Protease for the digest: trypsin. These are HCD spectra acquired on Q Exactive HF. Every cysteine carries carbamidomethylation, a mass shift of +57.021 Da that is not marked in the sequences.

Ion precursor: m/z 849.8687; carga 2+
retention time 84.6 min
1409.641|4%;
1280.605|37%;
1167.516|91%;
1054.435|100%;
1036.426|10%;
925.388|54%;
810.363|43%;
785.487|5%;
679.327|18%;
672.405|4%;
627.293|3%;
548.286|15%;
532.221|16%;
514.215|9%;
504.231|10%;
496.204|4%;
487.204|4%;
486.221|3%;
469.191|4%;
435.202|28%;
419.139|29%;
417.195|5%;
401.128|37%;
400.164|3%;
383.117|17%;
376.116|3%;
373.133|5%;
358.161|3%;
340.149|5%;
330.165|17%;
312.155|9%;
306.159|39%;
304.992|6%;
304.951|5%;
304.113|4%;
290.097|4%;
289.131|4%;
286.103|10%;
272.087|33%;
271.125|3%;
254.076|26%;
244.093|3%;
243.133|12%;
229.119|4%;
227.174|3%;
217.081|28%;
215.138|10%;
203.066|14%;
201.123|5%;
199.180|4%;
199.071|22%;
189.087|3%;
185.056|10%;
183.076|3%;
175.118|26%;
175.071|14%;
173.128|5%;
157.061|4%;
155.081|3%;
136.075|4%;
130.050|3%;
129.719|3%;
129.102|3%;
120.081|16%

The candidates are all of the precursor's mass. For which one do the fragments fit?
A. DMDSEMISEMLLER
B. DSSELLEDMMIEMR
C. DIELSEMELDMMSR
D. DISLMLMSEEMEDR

Selected: B, DSSELLEDMMIEMR. The matched b and y ions number 1 for A, 15 for B, 3 for C and 2 for D.

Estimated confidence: 99%
Marked peaks:
175.118,y1 +R
306.159,y2 +M
435.202,y3 +E
548.286,y4 +I
679.327,y5 +M
810.363,y6 +M
925.388,y7 +D
1054.435,y8 +E
1167.516,y9 +L
1280.605,y10 +L
1409.641,y11 +E
203.066,b2 +DS
290.097,b3 +S
419.139,b4 +E
532.221,b5 +L
289.131,y2-NH3
417.195,y3-H2O
1036.426,y8-H2O
185.056,b2-H2O
272.087,b3-H2O
401.128,b4-H2O
514.215,b5-H2O
627.293,b6-H2O
175.071,a2
504.231,a5
189.087,SE-CO internal
199.071,SE-H2O internal
199.180,LL-CO internal
215.138,EL-CO internal
217.081,SE internal
227.174,LL internal
243.133,EL internal
286.103,SSE-H2O internal
304.113,SSE internal
312.155,SEL-H2O internal
330.165,SEL internal
340.149,LED-H2O internal
358.161,LED internal
376.116,EDM internal